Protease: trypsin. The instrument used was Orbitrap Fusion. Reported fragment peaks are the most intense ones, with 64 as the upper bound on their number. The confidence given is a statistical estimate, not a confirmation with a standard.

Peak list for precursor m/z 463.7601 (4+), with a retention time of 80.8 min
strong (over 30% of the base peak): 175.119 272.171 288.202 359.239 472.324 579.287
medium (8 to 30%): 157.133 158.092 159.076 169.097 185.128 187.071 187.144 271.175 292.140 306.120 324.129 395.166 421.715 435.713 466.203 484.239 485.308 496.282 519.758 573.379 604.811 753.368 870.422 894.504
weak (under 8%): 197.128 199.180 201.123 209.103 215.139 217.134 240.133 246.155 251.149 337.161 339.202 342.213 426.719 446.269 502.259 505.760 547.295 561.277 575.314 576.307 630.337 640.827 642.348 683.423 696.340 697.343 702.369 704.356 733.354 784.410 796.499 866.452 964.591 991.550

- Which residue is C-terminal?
  Arginine [R].

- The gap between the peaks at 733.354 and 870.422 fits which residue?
  Spacing 137.068 -> histidine (H), residue mass 137.059.

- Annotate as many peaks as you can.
  157.133 (int AL-CO), 158.092 (y1-NH3), 159.076 (a2), 169.097 (int PA), 175.119 (y1), 185.128 (int AL), 187.071 (b2), 187.144 (int TL-CO), 197.128 (int TL-H2O), 209.103 (int HA), 215.139 (int TL), 271.175 (y2-NH3), 288.202 (y2), 292.140 (int PGH), 306.120 (b3-H2O), 324.129 (b3), 339.202 (int ALPG), 342.213 (y3-NH3), 359.239 (y3), 395.166 (b4), 435.713 (b9++), 466.203 (b5), 472.324 (y4), 484.239 (b10++), 519.758 (b11++), 561.277 (b6-H2O), 579.287 (b6), 604.811 (b13++), 683.423 (y7-H2O), 733.354 (b8), 796.499 (y8-H2O), 870.422 (b9), 964.591 (y10-H2O)

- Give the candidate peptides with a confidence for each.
  ADHAALPGHPAIGATLALR 0.99

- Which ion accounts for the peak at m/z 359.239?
  m/z 359.239 = y3; the last 3 residues (ALR), charge 1+.

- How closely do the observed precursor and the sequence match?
  The calculated m/z comes out at 463.7602, for an error of -0.1 ppm.

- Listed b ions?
  b2, b3, b4, b5, b6, b8, b9, b10, b11 and b13.